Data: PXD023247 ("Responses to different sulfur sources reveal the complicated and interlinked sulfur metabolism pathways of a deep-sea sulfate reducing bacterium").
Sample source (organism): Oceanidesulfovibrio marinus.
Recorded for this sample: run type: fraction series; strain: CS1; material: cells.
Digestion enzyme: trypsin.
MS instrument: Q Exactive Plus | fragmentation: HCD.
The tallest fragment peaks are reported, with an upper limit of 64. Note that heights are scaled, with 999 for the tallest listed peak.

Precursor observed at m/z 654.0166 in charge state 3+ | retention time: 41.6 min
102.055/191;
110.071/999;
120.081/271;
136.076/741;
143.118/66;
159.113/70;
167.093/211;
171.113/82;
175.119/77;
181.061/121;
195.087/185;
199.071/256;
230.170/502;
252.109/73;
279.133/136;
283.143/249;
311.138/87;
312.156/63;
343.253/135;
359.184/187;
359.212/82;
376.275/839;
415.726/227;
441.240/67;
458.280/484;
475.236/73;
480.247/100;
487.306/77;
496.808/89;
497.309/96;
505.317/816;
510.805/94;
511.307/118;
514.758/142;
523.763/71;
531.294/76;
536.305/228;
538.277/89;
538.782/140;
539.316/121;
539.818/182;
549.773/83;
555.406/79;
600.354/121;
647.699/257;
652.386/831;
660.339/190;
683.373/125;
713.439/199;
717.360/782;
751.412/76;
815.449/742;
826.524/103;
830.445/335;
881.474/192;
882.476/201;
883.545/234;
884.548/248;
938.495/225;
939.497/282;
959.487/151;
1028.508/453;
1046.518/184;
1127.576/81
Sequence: [TMT6plex]-EATEGLESVYFEK[TMT6plex] (almost certain, 99%)
Chemical formula: C83[13C]8H140N16[15N]2O29
Mass error: +1.9 ppm
Matched intensity: 52%
Cleavages seen: 11 of 12
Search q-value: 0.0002
Precursor neutral mass: 1959.028 Da
Residues the ladder does not order: A2-T3
Explained peaks:
376.275	y1
652.386	y3
505.317	y2
717.360	b5
815.449	y4
136.076	imm. Y
230.170	whole tag
1028.508	b8-H2O
830.445	b6
120.081	imm. F
283.143	internal YF-CO
102.055	imm. E
660.339	b4
1046.518	b8
959.487	b7
311.138	internal YF
359.212	b1
171.113	internal GL
1127.576	b9-H2O
487.306	y2-H2O
531.294	b3
143.118	internal GL-CO